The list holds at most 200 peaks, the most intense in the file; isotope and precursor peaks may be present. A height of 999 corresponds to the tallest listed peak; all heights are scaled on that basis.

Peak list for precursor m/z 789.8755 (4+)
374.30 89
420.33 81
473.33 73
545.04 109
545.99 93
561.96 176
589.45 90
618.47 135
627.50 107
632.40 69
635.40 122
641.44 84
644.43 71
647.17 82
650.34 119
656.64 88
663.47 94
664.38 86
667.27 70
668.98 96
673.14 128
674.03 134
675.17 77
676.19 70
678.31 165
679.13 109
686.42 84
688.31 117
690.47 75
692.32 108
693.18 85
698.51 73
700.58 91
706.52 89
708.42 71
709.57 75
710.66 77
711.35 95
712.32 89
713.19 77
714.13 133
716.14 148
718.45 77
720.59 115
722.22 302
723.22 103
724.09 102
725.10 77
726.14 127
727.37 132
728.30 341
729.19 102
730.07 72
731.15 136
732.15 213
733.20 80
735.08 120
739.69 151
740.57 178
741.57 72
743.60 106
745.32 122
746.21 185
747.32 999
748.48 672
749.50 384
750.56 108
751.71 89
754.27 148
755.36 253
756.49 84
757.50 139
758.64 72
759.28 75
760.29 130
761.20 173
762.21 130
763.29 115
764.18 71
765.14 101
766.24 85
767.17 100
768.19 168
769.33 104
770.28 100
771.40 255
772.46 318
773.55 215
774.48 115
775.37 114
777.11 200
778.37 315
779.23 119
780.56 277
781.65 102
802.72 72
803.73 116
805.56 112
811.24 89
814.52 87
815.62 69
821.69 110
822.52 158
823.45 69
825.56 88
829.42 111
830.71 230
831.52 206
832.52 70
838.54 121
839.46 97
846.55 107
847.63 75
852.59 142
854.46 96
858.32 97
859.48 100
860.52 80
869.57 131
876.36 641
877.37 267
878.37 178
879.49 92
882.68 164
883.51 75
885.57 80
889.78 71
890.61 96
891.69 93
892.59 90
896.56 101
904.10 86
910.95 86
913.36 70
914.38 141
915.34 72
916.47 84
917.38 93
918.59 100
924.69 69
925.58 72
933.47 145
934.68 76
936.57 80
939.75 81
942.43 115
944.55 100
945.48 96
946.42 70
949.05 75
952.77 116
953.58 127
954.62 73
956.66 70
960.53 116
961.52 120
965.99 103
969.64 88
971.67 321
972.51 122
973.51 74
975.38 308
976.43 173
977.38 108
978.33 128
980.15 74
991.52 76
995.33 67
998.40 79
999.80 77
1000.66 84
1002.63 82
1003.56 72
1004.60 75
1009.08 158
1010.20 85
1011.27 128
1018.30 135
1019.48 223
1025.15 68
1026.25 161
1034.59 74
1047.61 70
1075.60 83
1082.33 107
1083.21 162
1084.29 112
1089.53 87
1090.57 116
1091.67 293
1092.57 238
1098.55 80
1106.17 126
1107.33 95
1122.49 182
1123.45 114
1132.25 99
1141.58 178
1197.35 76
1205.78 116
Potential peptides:
#1 LIDYGFHAPTM(+15.99)SFPVAGTLM(+15.99)VEPTESEGK: 0.90
Modifications: oxidation on M11 and oxidation on M20; Calculated mass: 3155.4831 Da; Error: -3.2 ppm; Explained intensity: 13%; Backbone bonds with an ion: 7 of 28; Order not fixed by the main ion series: L1-A8, P9-L19, T24-E25, S26-K29
What each peak is: 420.33 (y4); 650.34 (y6); 747.32 (y7); 876.36 (y8); 877.37 (y8 isotope); 917.38 (b8); 975.38 (y9); 976.43 (y9 isotope); 1091.67 (b20(2+)); 1122.49 (y10); 1123.45 (y10 isotope); 1205.78 (b22(2+))

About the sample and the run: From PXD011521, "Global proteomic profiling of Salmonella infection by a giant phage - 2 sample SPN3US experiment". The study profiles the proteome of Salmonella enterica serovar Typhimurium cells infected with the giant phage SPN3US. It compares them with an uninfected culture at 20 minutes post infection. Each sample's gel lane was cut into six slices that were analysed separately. Digestion: trypsin. Data acquired on LTQ Orbitrap Velos. Expect fragment mass errors of up to 0.5 m/z.